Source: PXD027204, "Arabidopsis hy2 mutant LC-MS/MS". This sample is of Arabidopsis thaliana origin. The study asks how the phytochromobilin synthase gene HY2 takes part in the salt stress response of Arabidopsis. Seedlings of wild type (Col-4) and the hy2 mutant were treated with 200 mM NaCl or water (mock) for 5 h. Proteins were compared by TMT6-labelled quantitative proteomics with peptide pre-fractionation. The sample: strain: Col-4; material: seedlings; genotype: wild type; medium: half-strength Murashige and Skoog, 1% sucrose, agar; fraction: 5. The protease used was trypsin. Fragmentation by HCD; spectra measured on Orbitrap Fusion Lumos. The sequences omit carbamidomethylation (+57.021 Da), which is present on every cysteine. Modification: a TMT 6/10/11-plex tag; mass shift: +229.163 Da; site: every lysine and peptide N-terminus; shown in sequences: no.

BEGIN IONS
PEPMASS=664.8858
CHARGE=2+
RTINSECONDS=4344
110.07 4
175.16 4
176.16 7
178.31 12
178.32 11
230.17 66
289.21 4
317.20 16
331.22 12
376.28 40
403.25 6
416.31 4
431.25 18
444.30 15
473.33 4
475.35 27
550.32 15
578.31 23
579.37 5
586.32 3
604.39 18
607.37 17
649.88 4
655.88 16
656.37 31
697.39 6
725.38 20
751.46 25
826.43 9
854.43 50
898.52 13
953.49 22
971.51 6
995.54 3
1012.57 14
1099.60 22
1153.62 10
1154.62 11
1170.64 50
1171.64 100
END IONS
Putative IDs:
1. SNFFEVK (prob. 99%)
Molecular formula: C57[13C]8H99N11[15N]2O16; Calculated mass: 1327.7542 Da; Mass error: +2.2 ppm; Matched intensity: 60%; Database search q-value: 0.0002; Residues the ladder does not order: none
Peaks accounted for:
intact tag 230.17
b5 854.43
y1 376.28
p-NH3^2 656.37
y2 475.35
y4 751.46
b3 578.31
b6 953.49
b4 725.38
b2 431.25
y3 604.39
b1 317.20
p-H2O^2 655.88
a3 550.32
y6 1012.57
y5 898.52
a5 826.43
a2 403.25
a4 697.39
a1 289.21
y6-NH3 995.54